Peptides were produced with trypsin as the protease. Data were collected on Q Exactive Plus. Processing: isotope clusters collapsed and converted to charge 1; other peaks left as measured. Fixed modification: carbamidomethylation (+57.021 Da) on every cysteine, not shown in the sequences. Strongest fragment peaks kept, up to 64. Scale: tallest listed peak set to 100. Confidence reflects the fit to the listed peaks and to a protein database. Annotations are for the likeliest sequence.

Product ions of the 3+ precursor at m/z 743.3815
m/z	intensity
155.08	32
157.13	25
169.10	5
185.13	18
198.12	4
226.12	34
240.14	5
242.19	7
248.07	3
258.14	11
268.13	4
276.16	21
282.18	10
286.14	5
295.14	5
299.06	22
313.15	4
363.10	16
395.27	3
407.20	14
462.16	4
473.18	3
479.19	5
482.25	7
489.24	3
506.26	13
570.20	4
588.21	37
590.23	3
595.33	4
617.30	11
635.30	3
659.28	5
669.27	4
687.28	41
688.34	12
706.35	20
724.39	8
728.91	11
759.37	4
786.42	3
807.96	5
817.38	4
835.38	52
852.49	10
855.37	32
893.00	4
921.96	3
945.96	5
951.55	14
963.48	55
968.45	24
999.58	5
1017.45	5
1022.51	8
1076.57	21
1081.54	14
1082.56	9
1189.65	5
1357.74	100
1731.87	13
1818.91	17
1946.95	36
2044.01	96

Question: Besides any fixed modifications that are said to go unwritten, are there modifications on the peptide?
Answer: No modifications to list.

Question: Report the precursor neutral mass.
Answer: The calculation (m/z − 1.00728) × 3 returns 2227.123 Da.

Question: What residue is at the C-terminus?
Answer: Lysine [K].

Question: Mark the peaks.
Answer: 276.16: y2, 407.20: y3, 506.26: y4, 635.30: y5, 706.35: y6, 835.38: y7, 963.48: y8, 482.25: y8++, 1076.57: y9, 1189.65: y10, 595.33: y10++, 1357.74: y12, 728.91: y13++, 786.42: y14++, 1731.87: y15, 1818.91: y16, 1946.95: y18, 2044.01: y19, 1022.51: y19++, 185.13: b2, 282.18: b3, 968.45: b10, 258.14: y2-H2O, 489.24: y4-NH3, 617.30: y5-H2O, 688.34: y6-H2O, 817.38: y7-H2O, 157.13: a2, 155.08: PG internal, 169.10: AP internal, 226.12: APG internal, 242.19: LK internal, 248.07: SC internal, 313.15: PGAS internal, 363.10: SCD internal, 395.27: PALL internal, 462.16: SCDV internal, 473.18: PGASC internal, 588.21: PGASCD internal

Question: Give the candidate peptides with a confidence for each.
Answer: LAPGASCDVPALLKEAEVMEK
ID confidence: almost certain